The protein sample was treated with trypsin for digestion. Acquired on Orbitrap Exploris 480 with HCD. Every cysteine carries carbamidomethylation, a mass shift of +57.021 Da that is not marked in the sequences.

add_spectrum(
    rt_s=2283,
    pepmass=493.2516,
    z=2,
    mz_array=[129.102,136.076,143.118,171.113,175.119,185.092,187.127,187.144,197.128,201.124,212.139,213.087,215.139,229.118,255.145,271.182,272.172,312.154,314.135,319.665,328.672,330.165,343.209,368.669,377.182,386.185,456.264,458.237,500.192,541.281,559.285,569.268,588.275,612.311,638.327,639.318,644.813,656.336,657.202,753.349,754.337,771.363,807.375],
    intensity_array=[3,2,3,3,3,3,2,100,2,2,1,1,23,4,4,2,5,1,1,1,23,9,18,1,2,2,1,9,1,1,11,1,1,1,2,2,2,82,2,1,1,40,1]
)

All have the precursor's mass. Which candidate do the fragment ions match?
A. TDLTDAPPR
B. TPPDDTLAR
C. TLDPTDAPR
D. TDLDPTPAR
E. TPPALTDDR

C, peptide TLDPTDAPR. Counting the matched b and y ions gives 5 for A, 1 for B, 11 for C, 5 for D and 1 for E.

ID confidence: firm, 99%
Ion assignments: y1 = 175.119, DP-CO internal = 185.092, a2 = 187.144, b2-H2O = 197.128, LD-CO internal = 201.124, DP internal = 213.087, b2 = 215.139, LD internal = 229.118, y2-NH3 = 255.145, y2 = 272.172, b3-H2O = 312.154, DPT internal = 314.135, y6-H2O(2+) = 319.665, y6(2+) = 328.672, b3 = 330.165, y3 = 343.209, y7-H2O(2+) = 377.182, y7(2+) = 386.185, y4 = 458.237, y5 = 559.285, y6-H2O = 638.327, y6 = 656.336, y7-H2O = 753.349, y7-NH3 = 754.337, y7 = 771.363